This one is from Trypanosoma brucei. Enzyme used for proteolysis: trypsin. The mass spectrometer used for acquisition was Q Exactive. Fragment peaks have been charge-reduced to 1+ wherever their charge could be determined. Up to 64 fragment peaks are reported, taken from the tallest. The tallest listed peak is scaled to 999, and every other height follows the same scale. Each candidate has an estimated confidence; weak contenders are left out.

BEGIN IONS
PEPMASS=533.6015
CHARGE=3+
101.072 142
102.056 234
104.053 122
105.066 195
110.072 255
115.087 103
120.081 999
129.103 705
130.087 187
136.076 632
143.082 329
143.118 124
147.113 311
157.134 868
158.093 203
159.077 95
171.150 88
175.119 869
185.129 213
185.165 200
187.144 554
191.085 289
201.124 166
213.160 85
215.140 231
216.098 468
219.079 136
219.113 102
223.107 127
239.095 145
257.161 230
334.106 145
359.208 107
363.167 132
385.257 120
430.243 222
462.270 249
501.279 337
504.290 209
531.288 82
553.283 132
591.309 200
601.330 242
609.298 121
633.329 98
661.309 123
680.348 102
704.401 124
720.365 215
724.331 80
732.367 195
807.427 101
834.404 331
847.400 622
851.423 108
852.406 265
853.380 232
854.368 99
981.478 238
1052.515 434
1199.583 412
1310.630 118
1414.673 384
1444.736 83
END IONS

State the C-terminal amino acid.
Lysine, symbol K.

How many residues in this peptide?
It contains 14 residues.

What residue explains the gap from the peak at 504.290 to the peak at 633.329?
Observed 129.039, residue mass 129.043, matched to glutamate (E).

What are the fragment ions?
| m/z | ion |
|---|---|
| 147.113 | y1 +K |
| 504.290 | y4 +SNR |
| 633.329 | y5 +E |
| 720.365 | y6 +S |
| 834.404 | y7 +N |
| 981.478 | y8 +F |
| 1052.515 | y9 +A |
| 1199.583 | y10 +F |
| 1414.673 | y12 +SQ |
| 185.129 | b2 +AI |
| 129.103 | y1-18 |
| 130.087 | y1-17 |
| 157.134 | a2 |
| 363.167 | int SQF |
| 101.072 | imm Q |
| 102.056 | imm E |
| 120.081 | imm F |

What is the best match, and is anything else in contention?
AISQFAFNSESNRK (prob. 99%)

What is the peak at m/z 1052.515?
The signal at m/z 1052.515 is annotated y9: the last 9 residues (AFNSESNRK), charge 1+.

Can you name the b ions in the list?
b2.

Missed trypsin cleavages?
The chain stayed uncut after R13, which makes 1.

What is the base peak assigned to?
At m/z 120.081: imm F, corresponding to the immonium ion of phenylalanine.